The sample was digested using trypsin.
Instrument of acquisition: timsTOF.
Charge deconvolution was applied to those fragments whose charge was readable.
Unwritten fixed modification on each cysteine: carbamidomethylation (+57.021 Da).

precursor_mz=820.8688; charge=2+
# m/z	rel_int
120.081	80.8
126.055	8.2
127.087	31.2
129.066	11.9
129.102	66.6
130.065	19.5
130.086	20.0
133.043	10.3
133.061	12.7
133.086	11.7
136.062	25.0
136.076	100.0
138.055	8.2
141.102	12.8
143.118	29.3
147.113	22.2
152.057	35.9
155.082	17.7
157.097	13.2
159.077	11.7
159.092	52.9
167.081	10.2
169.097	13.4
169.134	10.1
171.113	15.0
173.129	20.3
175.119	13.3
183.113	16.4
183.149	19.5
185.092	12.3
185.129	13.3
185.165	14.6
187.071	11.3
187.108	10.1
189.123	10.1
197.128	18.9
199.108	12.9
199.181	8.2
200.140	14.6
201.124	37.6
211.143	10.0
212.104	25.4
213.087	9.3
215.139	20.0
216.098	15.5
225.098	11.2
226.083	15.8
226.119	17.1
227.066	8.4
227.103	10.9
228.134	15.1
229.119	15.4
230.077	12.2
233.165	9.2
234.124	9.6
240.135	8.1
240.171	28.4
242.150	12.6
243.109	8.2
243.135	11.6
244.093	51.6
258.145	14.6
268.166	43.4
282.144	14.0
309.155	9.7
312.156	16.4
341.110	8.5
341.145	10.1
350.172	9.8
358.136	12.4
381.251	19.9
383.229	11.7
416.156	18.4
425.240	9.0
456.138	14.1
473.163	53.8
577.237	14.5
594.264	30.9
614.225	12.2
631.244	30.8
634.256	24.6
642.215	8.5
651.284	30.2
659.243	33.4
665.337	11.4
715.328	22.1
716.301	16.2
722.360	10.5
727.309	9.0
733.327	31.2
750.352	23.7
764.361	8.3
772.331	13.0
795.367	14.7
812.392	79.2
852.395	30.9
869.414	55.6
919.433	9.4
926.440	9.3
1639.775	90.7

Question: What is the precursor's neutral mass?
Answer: 1639.723 Da, calculated as (m/z − 1.00728) × 2.

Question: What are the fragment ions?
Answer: 812.39 -> y8; 869.41 -> y9 +G; 244.09 -> b2 +DQ; 358.14 -> b3 +N; 473.16 -> b4 +D; 659.24 -> b5 +W; 772.33 -> b6 +I; 201.12 -> y2-H2O; 258.15 -> y3-H2O; 795.37 -> y8-NH3; 226.08 -> b2-H2O; 227.07 -> b2-NH3; 341.11 -> b3-NH3; 456.14 -> b4-NH3; 642.22 -> b5-NH3; 216.10 -> a2; 631.24 -> a5; 268.17 -> IGP internal; 309.16 -> PPN internal; 416.16 -> NDW internal; 594.26 -> PPNNNG internal; 159.09 -> imm. W

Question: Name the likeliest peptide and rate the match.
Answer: DQNDWIGPPNNNGVT
Conf.: secure

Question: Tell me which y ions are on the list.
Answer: y8 and y9.